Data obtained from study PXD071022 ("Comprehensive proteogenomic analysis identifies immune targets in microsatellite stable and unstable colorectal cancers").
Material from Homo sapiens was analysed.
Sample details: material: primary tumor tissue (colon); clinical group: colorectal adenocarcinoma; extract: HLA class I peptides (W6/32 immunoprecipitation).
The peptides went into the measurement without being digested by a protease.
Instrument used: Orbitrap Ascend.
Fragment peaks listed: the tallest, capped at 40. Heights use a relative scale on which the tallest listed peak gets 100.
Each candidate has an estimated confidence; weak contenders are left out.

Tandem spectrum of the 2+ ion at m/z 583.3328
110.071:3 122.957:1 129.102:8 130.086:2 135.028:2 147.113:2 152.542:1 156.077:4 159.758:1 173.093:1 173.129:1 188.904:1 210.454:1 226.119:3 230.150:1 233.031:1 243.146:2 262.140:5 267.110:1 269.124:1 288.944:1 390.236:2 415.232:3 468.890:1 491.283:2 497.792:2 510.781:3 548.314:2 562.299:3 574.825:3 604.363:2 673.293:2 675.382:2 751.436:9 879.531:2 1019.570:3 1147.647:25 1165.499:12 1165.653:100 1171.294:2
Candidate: ATNKFITKDK (prob. 99%)
Mods: none
Elemental formula: C52H88N14O16
Backbone bonds with an ion: 8 of 9
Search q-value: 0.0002
Neutral mass: 1164.651 Da
Order taken from the database: A1-T2
Fragment annotation: 129.102: y1-18; 130.086: y1-17; 147.113: y1; 173.093: b2; 262.140: y2; 269.124: b3-18; 390.236: y3; 415.232: b4; 491.283: y4; 562.299: b5; 574.825: p-17^2; 604.363: y5; 675.382: b6; 751.436: y6; 879.531: y7; 1165.653: p